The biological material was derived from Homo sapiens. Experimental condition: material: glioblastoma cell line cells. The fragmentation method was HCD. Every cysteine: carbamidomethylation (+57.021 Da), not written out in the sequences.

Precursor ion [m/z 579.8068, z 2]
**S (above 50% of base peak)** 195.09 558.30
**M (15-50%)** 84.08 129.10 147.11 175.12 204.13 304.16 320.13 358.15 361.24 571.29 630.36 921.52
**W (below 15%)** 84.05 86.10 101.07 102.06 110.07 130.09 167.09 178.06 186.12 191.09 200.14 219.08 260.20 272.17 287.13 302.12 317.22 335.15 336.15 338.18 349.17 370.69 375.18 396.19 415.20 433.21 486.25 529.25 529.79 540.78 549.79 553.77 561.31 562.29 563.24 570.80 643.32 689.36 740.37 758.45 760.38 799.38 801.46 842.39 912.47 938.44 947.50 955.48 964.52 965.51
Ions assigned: 147.11: y1, 204.13: y2, 317.22: y3, 630.36: y6, 801.46: y7, 964.52: y8, 195.09: b2, 358.15: b3, 529.25: b4, 842.39: b7, 955.48: b8, 129.10: y1-H2O, 130.09: y1-NH3, 186.12: y2-H2O, 947.50: y8-NH3, 938.44: b8-NH3, 167.09: a2, 570.80: precursor-H2O 2+, 571.29: precursor-NH3 2+, 84.05: immonium Q-NH3, 84.08: immonium K-NH3, 86.10: immonium L/I, 101.07: immonium Q, 110.07: immonium H
Match: GHYK[Carbamyl]GQQIGK
Confidence in the match: 0.98
Modifications: carbamylation on K4
Monoisotopic mass: 1157.5942 Da